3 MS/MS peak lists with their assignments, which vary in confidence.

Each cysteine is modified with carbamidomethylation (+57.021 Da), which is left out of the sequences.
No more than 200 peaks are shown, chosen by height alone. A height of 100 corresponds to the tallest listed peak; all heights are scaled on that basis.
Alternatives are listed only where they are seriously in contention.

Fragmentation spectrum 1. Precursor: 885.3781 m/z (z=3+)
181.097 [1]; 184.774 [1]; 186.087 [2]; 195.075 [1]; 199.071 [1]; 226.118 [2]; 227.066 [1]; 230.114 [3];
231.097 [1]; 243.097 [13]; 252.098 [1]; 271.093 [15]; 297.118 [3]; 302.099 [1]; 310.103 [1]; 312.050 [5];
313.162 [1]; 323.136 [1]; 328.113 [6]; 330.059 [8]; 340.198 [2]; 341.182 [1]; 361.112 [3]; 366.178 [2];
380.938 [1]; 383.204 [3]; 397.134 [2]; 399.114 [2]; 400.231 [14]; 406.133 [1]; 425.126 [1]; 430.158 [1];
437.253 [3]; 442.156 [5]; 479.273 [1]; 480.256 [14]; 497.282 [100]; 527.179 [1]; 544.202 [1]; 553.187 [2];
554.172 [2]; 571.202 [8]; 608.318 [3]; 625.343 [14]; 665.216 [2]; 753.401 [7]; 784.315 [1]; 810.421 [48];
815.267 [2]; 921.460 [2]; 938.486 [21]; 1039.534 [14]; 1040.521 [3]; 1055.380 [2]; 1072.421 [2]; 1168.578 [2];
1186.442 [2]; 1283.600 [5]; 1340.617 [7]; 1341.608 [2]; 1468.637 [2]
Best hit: [Delta:H(2)C(2)]-EDGNEEDKENQGDETQGQQPPQR (90%)
Modified residues: an acetaldehyde adduct on the N-terminus | Protein's organism: Homo sapiens
Peak annotations:
int. QG	186.087
int. QP	226.118
int. TQ	230.114
int. ET	231.097
a2	243.097
b2	271.093
int. GDE	302.099
b3-H2O	310.103
b3	328.113
y3-NH3	383.204
y3	400.231
b4-NH3	425.126
int. GNEE	430.158
b4	442.156
y4-H2O	479.273
y4-NH3	480.256
y4	497.282
b5-H2O	553.187
b5-NH3	554.172
b5	571.202
y5-NH3	608.318
y5	625.343
y6	753.401
y7	810.421
b7	815.267
y8-NH3	921.460
y8	938.486
y9	1039.534
b9-NH3	1055.380
b9	1072.421
y10	1168.578
b10	1186.442
y11	1283.600
y12	1340.617

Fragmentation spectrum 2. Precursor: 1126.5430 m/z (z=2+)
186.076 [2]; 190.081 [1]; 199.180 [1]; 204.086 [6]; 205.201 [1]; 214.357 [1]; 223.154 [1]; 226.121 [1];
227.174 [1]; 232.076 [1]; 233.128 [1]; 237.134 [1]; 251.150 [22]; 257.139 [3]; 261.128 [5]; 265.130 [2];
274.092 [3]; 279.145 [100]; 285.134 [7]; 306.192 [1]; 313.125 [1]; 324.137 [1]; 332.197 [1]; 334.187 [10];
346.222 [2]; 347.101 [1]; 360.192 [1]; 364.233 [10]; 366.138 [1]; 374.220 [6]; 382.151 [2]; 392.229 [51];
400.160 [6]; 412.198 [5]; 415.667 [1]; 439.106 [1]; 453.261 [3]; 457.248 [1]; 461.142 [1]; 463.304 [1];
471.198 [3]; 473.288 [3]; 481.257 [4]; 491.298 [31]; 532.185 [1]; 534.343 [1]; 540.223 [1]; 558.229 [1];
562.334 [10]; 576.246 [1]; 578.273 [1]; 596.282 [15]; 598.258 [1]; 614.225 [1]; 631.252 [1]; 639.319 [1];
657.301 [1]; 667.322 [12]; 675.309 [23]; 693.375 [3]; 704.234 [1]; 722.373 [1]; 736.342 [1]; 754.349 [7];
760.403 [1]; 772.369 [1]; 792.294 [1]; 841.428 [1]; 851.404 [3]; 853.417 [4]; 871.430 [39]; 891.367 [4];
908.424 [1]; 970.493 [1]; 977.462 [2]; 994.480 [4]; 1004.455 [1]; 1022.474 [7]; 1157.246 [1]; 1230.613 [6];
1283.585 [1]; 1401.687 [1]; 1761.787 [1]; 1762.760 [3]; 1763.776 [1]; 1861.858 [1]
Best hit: [Formyl]-HIIVACEGNPYVPVHFDASV (90%)
Modified residues: formylation on the N-terminus | Protein's organism: Bos taurus
Peak annotations:
int. II-CO	199.180
int. II	227.174
int. AC	232.076
int. VH	237.134
a2	251.150
int. HF-CO	257.139
b2	279.145
int. HF	285.134
int. PVH	334.187
int. CEG	347.101
int. PYV	360.192
a3	364.233
b3-H2O	374.220
b3	392.229
int. HFD	400.160
int. PYVP	457.248
int. CEGN	461.142
a4	463.304
int. HFDA	471.198
b4-H2O	473.288
int. PVHF	481.257
b4	491.298
a5	534.343
b5	562.334
int. PVHFD	596.282
y6-H2O	657.301
int. PVHFDA	667.322
y6	675.309
int. PYVPVH	693.375
b7	851.404
y8-H2O	853.417
y8	871.430
b8	908.424
y9	970.493
a9	994.480
b9-H2O	1004.455
b9	1022.474
y11	1230.613
y13	1401.687
y16	1761.787

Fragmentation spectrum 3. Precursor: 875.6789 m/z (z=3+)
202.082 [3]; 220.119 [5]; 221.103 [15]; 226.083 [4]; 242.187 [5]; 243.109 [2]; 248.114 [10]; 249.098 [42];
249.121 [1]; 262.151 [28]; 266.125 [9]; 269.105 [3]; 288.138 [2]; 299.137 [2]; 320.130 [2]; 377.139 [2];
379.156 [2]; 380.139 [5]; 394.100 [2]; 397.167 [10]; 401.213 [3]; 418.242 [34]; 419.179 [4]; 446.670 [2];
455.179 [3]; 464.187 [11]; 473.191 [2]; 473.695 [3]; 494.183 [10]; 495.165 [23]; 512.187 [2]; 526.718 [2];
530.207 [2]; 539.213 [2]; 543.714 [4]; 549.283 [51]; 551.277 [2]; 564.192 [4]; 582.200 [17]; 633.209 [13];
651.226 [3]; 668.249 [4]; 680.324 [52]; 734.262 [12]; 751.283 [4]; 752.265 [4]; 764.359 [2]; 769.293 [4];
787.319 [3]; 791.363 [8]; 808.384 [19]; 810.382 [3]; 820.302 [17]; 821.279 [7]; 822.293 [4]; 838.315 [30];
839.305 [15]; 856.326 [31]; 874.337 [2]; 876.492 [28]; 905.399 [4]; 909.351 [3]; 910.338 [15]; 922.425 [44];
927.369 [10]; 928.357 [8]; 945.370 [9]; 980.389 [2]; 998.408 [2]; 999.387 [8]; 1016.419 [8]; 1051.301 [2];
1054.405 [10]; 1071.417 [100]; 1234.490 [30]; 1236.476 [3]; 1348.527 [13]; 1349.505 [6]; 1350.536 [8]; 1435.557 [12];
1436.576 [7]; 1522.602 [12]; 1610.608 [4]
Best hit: QHMDSSTSAASSSNYCN[Deamidated]QM[Oxidation]MKSR (20%) or QHMDSSTSAASSSNYCNQ[Deamidated]M[Oxidation]MKSR (10%) or QHMDSSTSAASSSNYCN[Deamidated]QMM[Oxidation]KSR (10%)
The peaks do not settle the modification site.
Peak annotations (best match):
int. SN	202.082
b2-H2O	248.114
b2-NH3	249.098
y2	262.151
b2	266.125
int. HM	269.105
b3-H2O	379.156
b3-NH3	380.139
b3	397.167
b9-H2O^2+	464.187
b9^2+	473.191
b4-H2O	494.183
b4-NH3	495.165
b4	512.187
b11-NH3^2+	543.714
b5-NH3	582.200
b6-H2O	668.249
b7-H2O	769.293
b7	787.319
b8-H2O	856.326
b9-H2O	927.369
b9-NH3	928.357
b9	945.370
b10-H2O	998.408
b10-NH3	999.387
b10	1016.419
y8-NH3	1054.405
y8	1071.417
y9	1234.490
y10	1348.527
y11	1435.557
y12	1522.602

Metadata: The specimen is from Homo sapiens. The protease here was trypsin. The data come from Q Exactive. Fragment peaks have been charge-reduced to 1+ wherever their charge could be determined.